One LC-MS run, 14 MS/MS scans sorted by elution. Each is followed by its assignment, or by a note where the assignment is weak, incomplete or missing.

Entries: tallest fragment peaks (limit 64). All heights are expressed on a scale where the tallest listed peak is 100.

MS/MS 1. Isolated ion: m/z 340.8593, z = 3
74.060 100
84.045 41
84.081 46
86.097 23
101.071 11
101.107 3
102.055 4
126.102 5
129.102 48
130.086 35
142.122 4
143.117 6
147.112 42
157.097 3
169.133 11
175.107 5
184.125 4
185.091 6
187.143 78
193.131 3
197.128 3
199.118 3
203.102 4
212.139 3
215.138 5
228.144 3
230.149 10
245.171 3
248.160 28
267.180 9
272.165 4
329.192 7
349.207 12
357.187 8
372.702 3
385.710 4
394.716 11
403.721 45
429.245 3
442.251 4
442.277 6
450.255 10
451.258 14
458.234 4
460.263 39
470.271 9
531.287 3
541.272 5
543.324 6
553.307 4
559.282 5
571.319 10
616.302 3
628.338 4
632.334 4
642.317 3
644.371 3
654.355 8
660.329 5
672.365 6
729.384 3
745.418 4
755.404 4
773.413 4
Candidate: no reliable match

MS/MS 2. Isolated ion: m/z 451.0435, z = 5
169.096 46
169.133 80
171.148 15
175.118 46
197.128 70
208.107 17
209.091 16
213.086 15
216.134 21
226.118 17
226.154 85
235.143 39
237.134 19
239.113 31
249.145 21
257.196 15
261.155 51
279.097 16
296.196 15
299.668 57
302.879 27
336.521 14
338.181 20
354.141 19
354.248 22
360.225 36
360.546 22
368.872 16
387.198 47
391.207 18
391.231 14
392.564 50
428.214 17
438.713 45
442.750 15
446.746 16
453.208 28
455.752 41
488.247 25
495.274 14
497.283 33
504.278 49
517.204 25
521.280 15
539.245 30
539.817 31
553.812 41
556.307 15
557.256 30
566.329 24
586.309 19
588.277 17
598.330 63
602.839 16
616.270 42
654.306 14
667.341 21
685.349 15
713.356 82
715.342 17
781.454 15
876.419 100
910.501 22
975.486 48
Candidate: APPKKPDSKEPVVYDTHVNK with an M+2 precursor [fairly confident, 90%]
Modified residues: none
Chemical formula: C101H161N27O31
Theoretical neutral mass: 2248.1852 Da
Matched intensity: 43%
Bond coverage: 9 of 19
From protein: Titin (Ttn, A2ASS6)
Marked peaks:
876.419 → y7
713.356 → y6
598.330 → y5
299.668 → y5^2
261.155 → y2
975.486 → y8
169.096 → b2
438.713 → y7^2
360.225 → y3
497.283 → y4
557.256 → internal PDSKE
453.208 → internal DTHV
488.247 → y8^2
517.204 → internal YDTH
566.329 → internal PKKPD
354.248 → internal PKK
249.145 → y4^2
338.181 → internal THV
354.141 → internal DTH
586.309 → y10^2
391.207 → y10^3
428.214 → internal KPDS
296.196 → internal PVV
654.306 → internal PDSKEP

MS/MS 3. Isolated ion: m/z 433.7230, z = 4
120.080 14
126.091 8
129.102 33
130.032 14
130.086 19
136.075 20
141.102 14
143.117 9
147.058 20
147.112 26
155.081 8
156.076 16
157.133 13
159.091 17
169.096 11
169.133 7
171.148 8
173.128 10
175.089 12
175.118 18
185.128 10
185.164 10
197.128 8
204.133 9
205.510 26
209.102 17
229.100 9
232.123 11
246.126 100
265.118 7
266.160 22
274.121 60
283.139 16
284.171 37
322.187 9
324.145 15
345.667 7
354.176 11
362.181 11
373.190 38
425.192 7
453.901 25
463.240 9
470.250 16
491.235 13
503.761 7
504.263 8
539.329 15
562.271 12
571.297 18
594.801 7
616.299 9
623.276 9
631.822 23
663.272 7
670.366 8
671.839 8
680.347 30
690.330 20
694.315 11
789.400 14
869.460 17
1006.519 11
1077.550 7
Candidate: C(pam)VVPGQAHAQVTWHK [leaning, 75%]; alternatively another sequence or form [doubtful, 25%]
Marked peaks:
246.126 → a2
274.121 → b2
373.190 → b3
284.171 → y2
129.102 → y1-18
680.347 → y12^2
147.112 → y1
453.901 → y12^3
631.822 → b12^2
266.160 → y2-18
147.058 → a1
130.086 → y1-17
571.297 → y4
209.102 → internal AH
869.460 → y7
159.091 → imm(W)
283.139 → internal PGQ
324.145 → internal WH
491.235 → internal PGQAH
562.271 → internal PGQAHA
354.176 → internal PGQA
1006.519 → y8
197.128 → internal VP
671.839 → y12-17^2
504.263 → y8^2 iso1
670.366 → y5
155.081 → internal PG
425.192 → internal TWH
594.801 → y10-17^2
503.761 → y8^2
1077.550 → y9
169.133 → internal VP-28

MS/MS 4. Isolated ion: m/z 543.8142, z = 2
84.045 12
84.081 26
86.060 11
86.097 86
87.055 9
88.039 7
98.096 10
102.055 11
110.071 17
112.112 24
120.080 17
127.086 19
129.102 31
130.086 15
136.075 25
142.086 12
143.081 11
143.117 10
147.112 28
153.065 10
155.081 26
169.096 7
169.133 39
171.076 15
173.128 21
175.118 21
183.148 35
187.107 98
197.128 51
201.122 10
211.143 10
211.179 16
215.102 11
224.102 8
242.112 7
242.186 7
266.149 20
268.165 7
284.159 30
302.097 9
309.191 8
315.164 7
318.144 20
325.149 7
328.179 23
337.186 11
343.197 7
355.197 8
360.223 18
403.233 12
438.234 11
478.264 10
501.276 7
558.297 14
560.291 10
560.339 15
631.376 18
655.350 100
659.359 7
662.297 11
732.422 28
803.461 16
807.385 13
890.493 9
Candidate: (+26)-LGSATASINVK [fairly confident, 85%]; alternatively another sequence or form [doubtful, 15%]
Modified residues: an acetaldehyde adduct on the N-terminus
Theoretical neutral mass: 1085.6081 Da
Matched intensity: 41%
Bond coverage: 7 of 10
From protein: Titin (Ttn, A2ASS6)
Marked peaks:
86.097 → imm(L/I)
197.128 → b2
169.133 → a2
129.102 → y1-18
284.159 → b3
147.112 → y1
732.422 → y7
84.081 → imm(K-17)
112.112 → a1
266.149 → b3-18
631.376 → y6
360.223 → y3
803.461 → y8
560.339 → y5
130.086 → y1-17
337.186 → b4-18
438.234 → b5-18
890.493 → y9
87.055 → imm(N)
355.197 → b4
315.164 → internal SIN
343.197 → y3-17

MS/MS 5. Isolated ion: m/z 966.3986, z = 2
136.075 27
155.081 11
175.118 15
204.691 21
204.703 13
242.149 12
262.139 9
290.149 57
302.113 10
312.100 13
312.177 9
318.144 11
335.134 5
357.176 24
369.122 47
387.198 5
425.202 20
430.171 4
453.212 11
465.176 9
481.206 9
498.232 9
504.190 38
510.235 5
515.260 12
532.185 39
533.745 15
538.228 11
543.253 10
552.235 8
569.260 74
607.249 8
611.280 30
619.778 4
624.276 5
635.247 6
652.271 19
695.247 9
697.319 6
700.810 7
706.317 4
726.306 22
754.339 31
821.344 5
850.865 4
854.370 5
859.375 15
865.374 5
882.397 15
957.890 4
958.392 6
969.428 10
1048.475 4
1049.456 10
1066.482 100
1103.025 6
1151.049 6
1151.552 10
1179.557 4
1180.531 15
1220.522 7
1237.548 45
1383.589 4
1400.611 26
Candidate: C(pyrocam)APGYYGNPSQGQPC(cam)HR [leaning, 75%]; alternatively another sequence or form [doubtful, 25%]
Marked peaks:
1066.482 → y9
569.260 → y4
369.122 → b4
1237.548 → y11
532.185 → b5
504.190 → a5
754.339 → y6
136.075 → imm(Y)
1400.611 → y12
652.271 → internal PGYYGN
882.397 → y7
533.745 → y9^2
175.118 → y1
859.375 → y15^2
1180.531 → y10
312.100 → b3
155.081 → internal PG
318.144 → internal PGY
538.228 → internal PGYYG
969.428 → y8
1049.456 → y9-17
498.232 → internal PSQGQ
481.206 → internal PGYY
312.177 → y2
695.247 → b6
552.235 → y4-17
1220.522 → y11-17
700.810 → y12^2
697.319 → y5
958.392 → precursor-17^2 iso1
865.374 → y7-17
335.134 → internal YGN
1048.475 → y9-18
957.890 → precursor-17^2
850.865 → y15-17^2
1383.589 → y12-17

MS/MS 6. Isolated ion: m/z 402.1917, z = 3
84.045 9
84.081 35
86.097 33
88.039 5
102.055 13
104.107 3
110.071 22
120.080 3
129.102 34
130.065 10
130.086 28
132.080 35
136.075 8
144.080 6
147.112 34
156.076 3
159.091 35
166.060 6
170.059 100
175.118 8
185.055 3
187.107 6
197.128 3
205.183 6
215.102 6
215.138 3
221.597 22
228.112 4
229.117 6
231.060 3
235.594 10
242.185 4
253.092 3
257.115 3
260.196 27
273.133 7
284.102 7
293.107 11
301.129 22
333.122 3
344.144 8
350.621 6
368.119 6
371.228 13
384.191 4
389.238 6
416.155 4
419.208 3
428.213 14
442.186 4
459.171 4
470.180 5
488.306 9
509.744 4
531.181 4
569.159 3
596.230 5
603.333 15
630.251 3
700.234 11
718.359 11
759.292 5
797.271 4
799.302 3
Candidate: WYHN(deam)DVELK [confident, 99%]
Modified residues: deamidation on N4
Chemical formula: C56H77N13O17
Theoretical neutral mass: 1203.5560 Da
Matched intensity: 56%
Bond coverage: 8 of 8
From protein: Titin (Ttn, A2ASS6)
Marked peaks:
159.091 → imm(W)
84.081 → imm(K-17)
129.102 → y1-18
147.112 → y1
86.097 → imm(L/I)
130.086 → y1-17
260.196 → y2
110.071 → imm(H)
603.333 → y5
428.213 → y7^2
102.055 → imm(E)
371.228 → y3-18
293.107 → b4-17^2
718.359 → y6
700.234 → b5-17
84.045 → imm(E-18)
488.306 → y4
136.075 → imm(Y)
344.144 → internal DVE
350.621 → b5-17^2
368.119 → internal HN(deam)D
389.238 → y3
88.039 → imm(D)
242.185 → y2-18
459.171 → internal N(deam)DVE
531.181 → internal YHN(deam)D
509.744 → y8^2
416.155 → internal YHN(deam)
419.208 → y7-18^2
799.302 → b6-17

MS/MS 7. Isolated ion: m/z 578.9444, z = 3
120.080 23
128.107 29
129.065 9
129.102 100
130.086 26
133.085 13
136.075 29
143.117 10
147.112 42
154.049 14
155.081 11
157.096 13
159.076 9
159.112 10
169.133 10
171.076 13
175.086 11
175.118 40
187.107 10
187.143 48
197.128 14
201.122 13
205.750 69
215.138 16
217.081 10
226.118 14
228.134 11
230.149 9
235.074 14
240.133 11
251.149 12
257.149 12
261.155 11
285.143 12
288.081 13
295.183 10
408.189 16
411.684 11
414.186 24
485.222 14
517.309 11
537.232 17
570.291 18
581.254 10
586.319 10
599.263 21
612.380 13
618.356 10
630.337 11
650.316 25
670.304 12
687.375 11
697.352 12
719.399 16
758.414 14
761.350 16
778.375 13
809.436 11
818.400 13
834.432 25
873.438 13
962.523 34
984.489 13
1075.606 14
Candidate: (ac)-LEEAGGATSVQIEM(ox)NK [fairly confident, 85%]; alternatively another sequence or form [doubtful, 15%]
Modified residues: acetylation on the N-terminus and oxidation on M14
Chemical formula: C71H119N19O29S
Theoretical neutral mass: 1733.8142 Da
Matched intensity: 36%
Bond coverage: 11 of 15
Marked peaks:
129.102 → y1-18
147.112 → y1
128.107 → a1
130.086 → y1-17
650.316 → y5
414.186 → b3
599.263 → b6
537.232 → y4
408.189 → y3
761.350 → y6-17
485.222 → b4
778.375 → y6
257.149 → a2
285.143 → b2
670.304 → b7
261.155 → y2
581.254 → b6-18
586.319 → y5-64

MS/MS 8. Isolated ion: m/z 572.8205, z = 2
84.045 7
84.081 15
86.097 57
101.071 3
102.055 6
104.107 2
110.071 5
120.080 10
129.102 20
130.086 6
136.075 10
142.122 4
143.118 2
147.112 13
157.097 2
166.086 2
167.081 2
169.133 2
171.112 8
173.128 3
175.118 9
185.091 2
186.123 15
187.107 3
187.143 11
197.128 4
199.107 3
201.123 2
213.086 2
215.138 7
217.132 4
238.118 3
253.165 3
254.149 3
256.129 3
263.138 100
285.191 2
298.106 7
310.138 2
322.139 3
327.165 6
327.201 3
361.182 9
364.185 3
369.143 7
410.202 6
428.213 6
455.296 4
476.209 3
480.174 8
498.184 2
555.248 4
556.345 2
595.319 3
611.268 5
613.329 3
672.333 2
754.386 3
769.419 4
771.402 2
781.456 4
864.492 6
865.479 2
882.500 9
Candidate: IGVGKPSAATPF [confident, 99%]
Modified residues: none
Chemical formula: C53H85N13O15
Theoretical neutral mass: 1143.6288 Da
Matched intensity: 61%
Bond coverage: 6 of 11
From protein: Titin (Ttn, A2ASS6)
Marked peaks:
263.138 → y2
86.097 → imm(L/I)
129.102 → internal GV-28
84.081 → imm(K-17)
186.123 → internal GK
120.080 → imm(F)
882.500 → b10
171.112 → b2
428.213 → internal PSAAT
327.165 → internal PSAA
864.492 → b10-18
781.456 → b9
455.296 → b5
364.185 → y3
256.129 → internal PSA
238.118 → internal PSA-18
327.201 → b4
199.107 → internal TP
143.118 → a2
672.333 → y7-18
185.091 → internal PS
285.191 → internal VGK
167.081 → internal PS-18
865.479 → b10-17
166.086 → y1
157.097 → internal GV

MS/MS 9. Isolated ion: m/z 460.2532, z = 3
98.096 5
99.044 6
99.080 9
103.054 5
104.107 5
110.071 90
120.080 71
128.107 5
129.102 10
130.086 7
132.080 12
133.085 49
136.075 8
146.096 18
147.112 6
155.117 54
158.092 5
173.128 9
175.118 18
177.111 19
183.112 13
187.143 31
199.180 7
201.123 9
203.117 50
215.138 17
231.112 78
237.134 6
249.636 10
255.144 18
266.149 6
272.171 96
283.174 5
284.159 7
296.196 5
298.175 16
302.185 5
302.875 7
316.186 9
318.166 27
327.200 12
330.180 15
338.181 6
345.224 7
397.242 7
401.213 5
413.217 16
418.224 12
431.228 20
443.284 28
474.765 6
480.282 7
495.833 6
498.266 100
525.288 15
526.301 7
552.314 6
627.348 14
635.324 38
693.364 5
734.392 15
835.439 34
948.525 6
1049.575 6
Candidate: (+26)-FGVTITVHPEPR [fairly confident, 90%]
Modified residues: an acetaldehyde adduct on the N-terminus
Theoretical neutral mass: 1377.7405 Da
Matched intensity: 74%
Bond coverage: 10 of 11
From protein: Titin (Ttn, A2ASS6)
Marked peaks:
498.266 → y4
272.171 → y2
110.071 → imm(H)
231.112 → b2
120.080 → imm(F)
203.117 → a2
635.324 → y5
835.439 → y7
187.143 → internal TI-28
318.166 → y5^2
431.228 → b4
175.118 → y1
255.144 → y2-17
146.096 → a1
215.138 → internal TI
413.217 → b4-18
298.175 → internal TIT-18
734.392 → y6
525.288 → y9^2
330.180 → b3
627.348 → b6-18
183.112 → internal VT-18
418.224 → y7^2
249.636 → y4^2
316.186 → internal TIT
173.128 → internal VT-28
201.123 → internal VT
526.301 → b5-18
338.181 → internal TVH
474.765 → y8^2
237.134 → internal VH
948.525 → y8
1049.575 → y9
158.092 → y1-17
302.185 → a3
401.213 → y3

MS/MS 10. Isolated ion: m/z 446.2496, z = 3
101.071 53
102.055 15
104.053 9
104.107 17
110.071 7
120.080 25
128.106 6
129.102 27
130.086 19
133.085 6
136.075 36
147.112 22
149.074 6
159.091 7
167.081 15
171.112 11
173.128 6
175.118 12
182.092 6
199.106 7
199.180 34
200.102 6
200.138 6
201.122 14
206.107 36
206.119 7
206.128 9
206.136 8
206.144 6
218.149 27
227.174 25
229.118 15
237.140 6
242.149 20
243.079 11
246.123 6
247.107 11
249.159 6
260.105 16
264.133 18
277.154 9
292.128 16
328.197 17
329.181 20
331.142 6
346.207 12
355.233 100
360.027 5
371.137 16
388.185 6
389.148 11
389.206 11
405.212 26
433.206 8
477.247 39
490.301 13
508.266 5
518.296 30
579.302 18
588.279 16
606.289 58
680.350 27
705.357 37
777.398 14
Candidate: IIQYIVEMQAK with an M+1 precursor [confident, 99%]
Modified residues: none
Chemical formula: C61H102N14O17S
Theoretical neutral mass: 1334.7268 Da
Matched intensity: 71%
Bond coverage: 9 of 10
Marked peaks:
355.233 → b3
606.289 → y5
101.071 → imm(Q)
477.247 → y4
705.357 → y6
136.075 → imm(Y)
199.180 → a2
518.296 → b4
129.102 → y1-18
218.149 → y2
405.212 → internal IQY
227.174 → b2
147.112 → y1
242.149 → internal IQ
329.181 → y3-17
130.086 → y1-17
264.133 → internal QY-28
328.197 → y3-18
588.279 → y5-18
292.128 → internal QY
260.105 → internal MQ
371.137 → internal EMQ-18
229.118 → internal VE
102.055 → imm(E)
201.122 → y2-17
490.301 → a4
346.207 → y3
389.148 → internal EMQ
277.154 → internal YI
104.053 → imm(M)
249.159 → internal YI-28
200.102 → internal QA
331.142 → internal MQA
200.138 → y2-18

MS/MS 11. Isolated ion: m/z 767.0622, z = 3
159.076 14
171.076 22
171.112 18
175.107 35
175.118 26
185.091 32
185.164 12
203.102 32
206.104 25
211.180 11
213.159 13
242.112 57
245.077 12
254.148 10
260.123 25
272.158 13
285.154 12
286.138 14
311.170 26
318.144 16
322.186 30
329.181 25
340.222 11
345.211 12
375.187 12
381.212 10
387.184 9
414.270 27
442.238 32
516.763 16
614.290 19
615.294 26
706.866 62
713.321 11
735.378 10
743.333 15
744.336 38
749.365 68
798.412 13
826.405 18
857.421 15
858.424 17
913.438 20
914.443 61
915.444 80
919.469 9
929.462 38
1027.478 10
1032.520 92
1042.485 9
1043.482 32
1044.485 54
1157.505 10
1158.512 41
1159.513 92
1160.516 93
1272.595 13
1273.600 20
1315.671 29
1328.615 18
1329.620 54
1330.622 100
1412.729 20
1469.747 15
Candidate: GITGLP(ox)GFAGPP(ox)GLP(ox)GLP(ox)GHP(ox)GPR [doubtful, 35%]; alternatively another sequence or form [leaning, 65%]
Marked peaks:
1032.520 → y10
749.365 → y7
706.866 → y14^2
442.238 → y4
1315.671 → y13
175.118 → y1
311.170 → b4-18
329.181 → b4
1412.729 → y14
171.112 → b2
318.144 → internal P(ox)GF
516.763 → y10^2
1469.747 → y15
272.158 → b3
375.187 → y7^2
735.378 → y15^2
381.212 → internal PP(ox)GL
254.148 → b3-18
919.469 → y9

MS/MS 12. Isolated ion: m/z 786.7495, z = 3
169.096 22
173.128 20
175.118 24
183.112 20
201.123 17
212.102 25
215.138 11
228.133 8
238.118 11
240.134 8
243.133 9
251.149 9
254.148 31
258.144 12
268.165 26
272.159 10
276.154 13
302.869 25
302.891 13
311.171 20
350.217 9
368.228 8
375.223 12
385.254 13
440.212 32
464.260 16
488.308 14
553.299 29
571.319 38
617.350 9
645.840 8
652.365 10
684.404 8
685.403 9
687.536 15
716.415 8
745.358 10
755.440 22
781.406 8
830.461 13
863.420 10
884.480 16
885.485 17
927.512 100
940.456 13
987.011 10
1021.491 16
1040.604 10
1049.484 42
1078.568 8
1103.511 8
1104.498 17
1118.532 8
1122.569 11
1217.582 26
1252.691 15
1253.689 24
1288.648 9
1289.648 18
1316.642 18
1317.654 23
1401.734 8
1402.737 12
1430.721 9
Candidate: LHVSLM(ox)ENYPGTLEALGEPIR with an M+3 precursor [fairly confident, 90%]
Modified residues: oxidation on M6
Chemical formula: C104H167N27O33S
Theoretical neutral mass: 2354.1940 Da
Matched intensity: 25%
Bond coverage: 10 of 20
From protein: Obscurin (Obscn, A2AAJ9)
Marked peaks:
571.319 → y5
553.299 → y5-18
175.118 → y1
1253.689 → y12 iso1
755.440 → y7
885.485 → y8 iso1
884.480 → y8
1252.691 → y12
385.254 → y3
940.456 → b8
685.403 → y6 iso1
350.217 → b3
251.149 → b2
684.404 → y6
1103.511 → b9
368.228 → y3-17

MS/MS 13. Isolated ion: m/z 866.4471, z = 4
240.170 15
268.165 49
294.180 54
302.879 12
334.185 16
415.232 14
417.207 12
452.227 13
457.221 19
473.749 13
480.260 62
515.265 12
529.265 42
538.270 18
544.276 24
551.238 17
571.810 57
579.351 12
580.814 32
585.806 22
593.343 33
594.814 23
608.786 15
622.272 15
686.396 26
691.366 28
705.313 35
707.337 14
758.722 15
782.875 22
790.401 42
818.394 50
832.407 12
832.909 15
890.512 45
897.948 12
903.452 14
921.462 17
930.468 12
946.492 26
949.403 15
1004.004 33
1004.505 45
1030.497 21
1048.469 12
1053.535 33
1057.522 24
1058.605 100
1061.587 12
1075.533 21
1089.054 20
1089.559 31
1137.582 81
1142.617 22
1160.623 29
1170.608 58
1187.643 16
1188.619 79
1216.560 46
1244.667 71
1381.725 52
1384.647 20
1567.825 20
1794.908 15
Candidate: ELKPVHC(cam)GPGIPAVFEYSVHGEPAPTVLWFK with an M+1 precursor [confident, 99%]
Modified residues: carbamidomethylation on C7
Chemical formula: C164H241N39O42S
Theoretical neutral mass: 3460.7642 Da
Matched intensity: 69%
Bond coverage: 16 of 30
From protein: Titin (Ttn, A2ASS6)
Marked peaks:
1058.605 → y9
1137.582 → y20^2
1188.619 → b11
1244.667 → y11
480.260 → y3
1170.608 → b11-18
294.180 → y2
1381.725 → y12
268.165 → internal PGI
890.512 → y7
1004.505 → y17^2 iso1
529.265 → b10-18^2
593.343 → y4
1004.004 → y17^2
1053.535 → y18^2
1089.559 → y19^2 iso1
1160.623 → a11
691.366 → y12^2
686.396 → b6-18
1057.522 → b10-18
544.276 → internal PAVFE
594.814 → b11^2
585.806 → b11-18^2
1075.533 → b10
1089.054 → y19^2
1567.825 → y14
538.270 → b10^2
551.238 → internal PVHC(cam)G
921.462 → b8
334.185 → internal PVH
1187.643 → y10
758.722 → y20^3
415.232 → internal PAVF
903.452 → b8-18
707.337 → internal PAVFEY
452.227 → b8-18^2
930.468 → y16^2
579.351 → internal PAPTVL

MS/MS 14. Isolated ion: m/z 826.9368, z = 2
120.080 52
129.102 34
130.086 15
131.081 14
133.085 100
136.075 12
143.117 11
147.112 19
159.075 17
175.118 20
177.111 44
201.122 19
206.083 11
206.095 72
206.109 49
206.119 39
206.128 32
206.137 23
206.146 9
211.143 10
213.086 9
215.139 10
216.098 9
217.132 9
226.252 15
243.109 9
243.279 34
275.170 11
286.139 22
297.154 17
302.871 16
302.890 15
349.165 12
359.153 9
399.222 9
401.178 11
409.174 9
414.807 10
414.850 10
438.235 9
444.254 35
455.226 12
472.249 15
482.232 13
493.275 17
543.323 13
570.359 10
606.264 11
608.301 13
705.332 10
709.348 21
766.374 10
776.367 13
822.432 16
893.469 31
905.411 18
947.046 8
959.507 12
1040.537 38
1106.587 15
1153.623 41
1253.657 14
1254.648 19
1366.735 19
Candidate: SAQGGVLFAITDAFQK [confident, 99%]
Modified residues: none
Chemical formula: C75H117N19O23
Theoretical neutral mass: 1651.8570 Da
Matched intensity: 31%
Bond coverage: 12 of 15
From protein: Collagen alpha-1(XV) chain (Col15a1, O35206)
Marked peaks:
120.080 → imm(F)
1153.623 → y10
1040.537 → y9
129.102 → y1-18
893.469 → y8
709.348 → y6
147.112 → y1
1366.735 → y13
159.075 → b2
493.275 → y4
822.432 → y7
130.086 → y1-17
131.081 → a2
482.232 → b6-18
608.301 → y5
401.178 → b5
275.170 → y2
243.109 → internal QGG
438.235 → y8-18^2

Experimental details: The sample was taken from Mus musculus. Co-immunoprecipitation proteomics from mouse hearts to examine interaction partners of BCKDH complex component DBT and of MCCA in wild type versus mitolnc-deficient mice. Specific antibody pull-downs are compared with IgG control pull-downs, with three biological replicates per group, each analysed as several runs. Recorded for this sample: genotype: wild type; treatment: anti-MCCA antibody pull-down. Proteolysis was carried out with trypsin. Recorded with HCD fragmentation (instrument: Q Exactive).